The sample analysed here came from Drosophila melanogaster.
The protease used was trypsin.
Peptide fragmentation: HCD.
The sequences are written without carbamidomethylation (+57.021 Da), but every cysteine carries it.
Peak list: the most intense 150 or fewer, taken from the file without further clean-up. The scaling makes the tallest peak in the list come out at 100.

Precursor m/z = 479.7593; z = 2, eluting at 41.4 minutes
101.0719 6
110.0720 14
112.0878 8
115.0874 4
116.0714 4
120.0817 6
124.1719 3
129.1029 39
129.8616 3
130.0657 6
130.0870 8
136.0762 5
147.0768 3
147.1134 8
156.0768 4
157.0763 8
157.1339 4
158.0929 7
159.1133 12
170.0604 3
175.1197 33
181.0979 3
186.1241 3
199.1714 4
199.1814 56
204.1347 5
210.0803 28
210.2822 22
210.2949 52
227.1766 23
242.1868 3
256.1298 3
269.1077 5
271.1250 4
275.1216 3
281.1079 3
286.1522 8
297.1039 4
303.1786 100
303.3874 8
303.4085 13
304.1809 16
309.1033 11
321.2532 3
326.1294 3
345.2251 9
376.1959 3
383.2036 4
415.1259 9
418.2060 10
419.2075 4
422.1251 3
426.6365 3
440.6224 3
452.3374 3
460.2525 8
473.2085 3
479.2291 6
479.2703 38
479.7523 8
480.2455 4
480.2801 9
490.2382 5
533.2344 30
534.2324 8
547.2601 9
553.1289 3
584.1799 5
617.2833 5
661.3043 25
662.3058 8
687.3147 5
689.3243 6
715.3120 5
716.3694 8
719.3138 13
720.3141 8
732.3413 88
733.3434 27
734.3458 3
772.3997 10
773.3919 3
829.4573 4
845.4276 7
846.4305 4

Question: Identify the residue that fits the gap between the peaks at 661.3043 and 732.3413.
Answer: Delta = 71.0370; match: alanine (A) (residue mass 71.0371).

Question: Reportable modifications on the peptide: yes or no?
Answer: None to report.

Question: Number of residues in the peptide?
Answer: Its length is 10 residues.

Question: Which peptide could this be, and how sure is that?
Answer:
- LLANGNGGSR, probability 0.99

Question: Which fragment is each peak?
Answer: 112.0878 [imm R-NH3]; 158.0929 [y1-NH3]; 175.1197 [y1]; 199.1814 [a2]; 227.1766 [b2]; 376.1959 [y4]; 473.2085 [y5-NH3]; 490.2382 [y5]; 547.2601 [y6]; 661.3043 [y7]; 662.3058 [y7 M+1]; 715.3120 [y8-NH3]; 732.3413 [y8]; 733.3434 [y8 M+1]; 734.3458 [y8 M+2]; 845.4276 [y9]; 846.4305 [y9 M+1]

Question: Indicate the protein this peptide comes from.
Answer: GM01519p (Pld3, Q9VIF2), residues 156 to 165.

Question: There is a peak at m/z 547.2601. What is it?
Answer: At m/z 547.2601: y6, corresponding to the last 6 residues (GNGGSR), charge 1+.

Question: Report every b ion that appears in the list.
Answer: b2.